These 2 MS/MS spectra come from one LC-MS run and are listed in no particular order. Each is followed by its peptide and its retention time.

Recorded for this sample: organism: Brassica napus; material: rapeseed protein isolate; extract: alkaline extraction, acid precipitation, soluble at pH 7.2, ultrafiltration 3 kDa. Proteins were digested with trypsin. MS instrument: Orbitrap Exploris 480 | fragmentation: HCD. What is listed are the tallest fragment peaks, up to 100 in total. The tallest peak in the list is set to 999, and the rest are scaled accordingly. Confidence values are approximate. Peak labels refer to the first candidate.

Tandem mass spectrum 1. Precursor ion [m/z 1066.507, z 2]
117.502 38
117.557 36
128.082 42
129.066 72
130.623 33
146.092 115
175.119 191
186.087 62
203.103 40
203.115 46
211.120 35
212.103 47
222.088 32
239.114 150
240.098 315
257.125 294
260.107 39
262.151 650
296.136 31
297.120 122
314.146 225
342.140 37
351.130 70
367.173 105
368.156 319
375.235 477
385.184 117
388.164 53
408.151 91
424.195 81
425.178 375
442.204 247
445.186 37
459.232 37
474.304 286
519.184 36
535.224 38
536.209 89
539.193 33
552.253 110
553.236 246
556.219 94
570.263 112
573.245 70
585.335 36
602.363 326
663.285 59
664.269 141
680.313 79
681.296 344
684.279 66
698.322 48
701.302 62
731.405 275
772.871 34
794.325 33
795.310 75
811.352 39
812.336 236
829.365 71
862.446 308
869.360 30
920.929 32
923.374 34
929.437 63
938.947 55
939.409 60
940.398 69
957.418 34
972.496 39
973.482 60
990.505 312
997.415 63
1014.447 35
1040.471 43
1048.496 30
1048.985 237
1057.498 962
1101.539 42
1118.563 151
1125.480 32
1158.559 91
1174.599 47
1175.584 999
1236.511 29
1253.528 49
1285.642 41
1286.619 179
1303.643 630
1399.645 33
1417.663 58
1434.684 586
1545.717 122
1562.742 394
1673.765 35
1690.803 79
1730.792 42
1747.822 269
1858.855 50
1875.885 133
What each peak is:
175.119  y1 +R
262.151  y2 +S
375.235  y3 +I
474.304  y4 +V
602.363  y5 +Q
731.405  y6 +Q[+0.9840]
862.446  y7 +M
990.505  y8 +Q
1118.563  y9 +Q
1175.584  y10 +G
1303.643  y11 +Q
1434.684  y12 +M
1562.742  y13 +Q
1690.803  y14 +Q
1747.822  y15 +G
1875.885  y16 +Q
257.125  b2 +QQ
385.184  b3 +Q
442.204  b4 +G
570.263  b5 +Q
698.322  b6 +Q
829.365  b7 +M
957.418  b8 +Q
1014.447  b9 +G
585.335  y5-NH3
972.496  y8-H2O
973.482  y8-NH3
1101.539  y9-NH3
1158.559  y10-NH3
1285.642  y11-H2O
1286.619  y11-NH3
1417.663  y12-NH3
1545.717  y13-NH3
772.871  y13-H2O++
1673.765  y14-NH3
1730.792  y15-NH3
1858.855  y16-NH3
929.437  y16-H2O++
239.114  b2-H2O
240.098  b2-NH3
367.173  b3-H2O
368.156  b3-NH3
424.195  b4-H2O
425.178  b4-NH3
552.253  b5-H2O
553.236  b5-NH3
680.313  b6-H2O
681.296  b6-NH3
811.352  b7-H2O
812.336  b7-NH3
939.409  b8-H2O
940.398  b8-NH3
997.415  b9-NH3
1125.480  b10-NH3
1253.528  b11-NH3
1057.498  p-H2O++
186.087  internal QG
260.107  internal QM
314.146  internal QQG
388.164  internal QQM
445.186  internal GQQM
Peptide: QQQGQQMQGQQMQ[+0.9840]QVISR (98%)
Eluted at 40.4 min

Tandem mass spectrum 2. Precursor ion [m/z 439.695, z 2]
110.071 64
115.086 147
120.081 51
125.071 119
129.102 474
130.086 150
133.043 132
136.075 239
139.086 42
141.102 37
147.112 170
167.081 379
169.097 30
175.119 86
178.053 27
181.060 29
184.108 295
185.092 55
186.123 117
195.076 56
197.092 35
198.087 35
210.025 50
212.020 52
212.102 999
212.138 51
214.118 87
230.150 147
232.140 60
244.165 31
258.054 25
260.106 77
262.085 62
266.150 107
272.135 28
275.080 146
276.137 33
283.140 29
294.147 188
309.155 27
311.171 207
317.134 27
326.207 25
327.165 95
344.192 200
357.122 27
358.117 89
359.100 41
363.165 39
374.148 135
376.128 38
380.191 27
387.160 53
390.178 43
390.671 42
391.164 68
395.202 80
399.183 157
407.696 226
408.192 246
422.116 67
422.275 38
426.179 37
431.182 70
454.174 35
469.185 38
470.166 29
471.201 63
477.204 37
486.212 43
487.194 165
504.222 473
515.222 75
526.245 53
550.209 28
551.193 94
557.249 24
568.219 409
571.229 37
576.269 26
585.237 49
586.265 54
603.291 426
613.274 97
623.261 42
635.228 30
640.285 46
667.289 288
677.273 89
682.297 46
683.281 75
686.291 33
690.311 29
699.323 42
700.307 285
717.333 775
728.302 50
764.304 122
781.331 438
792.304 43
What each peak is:
147.112  y1 +K
294.147  y2 +M[+15.9949]
408.192  y3 +N
568.219  y4 +C[+57.0215]
667.289  y5 +V
781.331  y6 +N
212.102  b2 +PN
311.171  b3 +V
471.201  b4 +C[+57.0215]
129.102  y1-H2O
130.086  y1-NH3
230.150  y2-CH4SO
276.137  y2-H2O
344.192  y3-CH4SO
390.178  y3-H2O
504.222  y4-CH4SO
550.209  y4-H2O
551.193  y4-NH3
603.291  y5-CH4SO
717.333  y6-CH4SO
764.304  y6-NH3
195.076  b2-NH3
454.174  b4-NH3
184.108  a2
407.696  p-CH4SO++
431.182  p-NH3++
374.148  internal NVC[+57.0215]
422.116  internal C[+57.0215]NM[+15.9949]
133.043  imm(C(cam))
Peptide: PNVC[+57.0215]NM[+15.9949]K (99%)
Eluted at 33.3 min